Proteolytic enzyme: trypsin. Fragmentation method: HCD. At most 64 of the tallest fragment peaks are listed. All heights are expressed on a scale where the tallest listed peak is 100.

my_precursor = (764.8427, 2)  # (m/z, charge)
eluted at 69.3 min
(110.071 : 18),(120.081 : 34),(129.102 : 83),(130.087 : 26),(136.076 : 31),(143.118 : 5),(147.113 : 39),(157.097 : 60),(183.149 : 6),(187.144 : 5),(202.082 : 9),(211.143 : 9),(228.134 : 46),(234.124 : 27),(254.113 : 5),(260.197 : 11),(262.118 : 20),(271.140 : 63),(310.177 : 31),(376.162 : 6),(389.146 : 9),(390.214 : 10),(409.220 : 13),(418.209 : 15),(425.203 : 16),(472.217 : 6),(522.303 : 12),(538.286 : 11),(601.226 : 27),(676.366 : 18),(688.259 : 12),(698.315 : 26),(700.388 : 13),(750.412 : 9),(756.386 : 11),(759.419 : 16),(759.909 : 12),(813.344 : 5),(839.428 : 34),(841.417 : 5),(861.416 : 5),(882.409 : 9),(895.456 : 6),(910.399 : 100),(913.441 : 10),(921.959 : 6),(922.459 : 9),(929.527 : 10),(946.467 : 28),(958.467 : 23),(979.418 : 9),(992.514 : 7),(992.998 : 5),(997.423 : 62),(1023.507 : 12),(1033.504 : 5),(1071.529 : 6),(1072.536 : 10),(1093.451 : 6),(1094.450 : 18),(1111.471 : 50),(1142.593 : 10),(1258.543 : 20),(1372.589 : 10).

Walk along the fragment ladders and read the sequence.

The precursor ion at m/z 764.8427 carries charge 2+, so its neutral mass is 1527.671 Da.

In the y series, reading runs from the C-terminus and begins at water plus a proton (19.018):
y1 147.113: +128.095 = K
y2 310.177: +163.064 = Y
y3 425.203: +115.026 = D
y4 538.286: +113.083 = L/I
y5 698.315: +160.029 = C(+57.02)
y6 813.344: +115.029 = D
y7 910.399: +97.055 = P
y8 997.423: +87.024 = S
y9 1111.471: +114.048 = N
y10 1258.543: +147.072 = F
y11 1372.589: +114.046 = N
Mass difference, last y ion to MH+: 156.09 = perhaps R, or G + V (order unknown)

Start at 1.007 (a proton) and follow the b series from the N-terminus:
b 157.097: +156.090 = perhaps R, or G + V (order unknown)
b 271.140: +114.043 = N
b 418.209: +147.069 = F

Together the steps give <156.090>NFNSPDC[Carbamidomethyl]LDYK, with each open stretch written as its mass. L = Leu or Ile.

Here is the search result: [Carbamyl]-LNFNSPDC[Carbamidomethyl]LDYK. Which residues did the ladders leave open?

156.090 = [Carbamyl]-L (calculated 156.090)
Calculated mass 1527.666 Da; observed 1527.671 Da.

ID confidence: 0.99
Ions assigned: {"120.081": "imm F", "129.102": "a1", "130.087": "y1-NH3", "136.076": "imm Y", "147.113": "y1", "157.097": "b1", "202.082": "NS internal", "234.124": "NF-CO internal", "254.113": "b2-NH3", "262.118": "NF internal", "271.140": "b2", "310.177": "y2", "376.162": "NFN internal", "389.146": "DC[Carbamidomethyl]L internal", "390.214": "a3", "418.209": "b3", "425.203": "y3", "538.286": "y4", "601.226": "PDC[Carbamidomethyl]LD internal", "698.315": "y5", "813.344": "y6", "910.399": "y7", "979.418": "y8-H2O", "997.423": "y8", "1093.451": "y9-H2O", "1094.450": "y9-NH3", "1111.471": "y9", "1258.543": "y10", "1372.589": "y11"}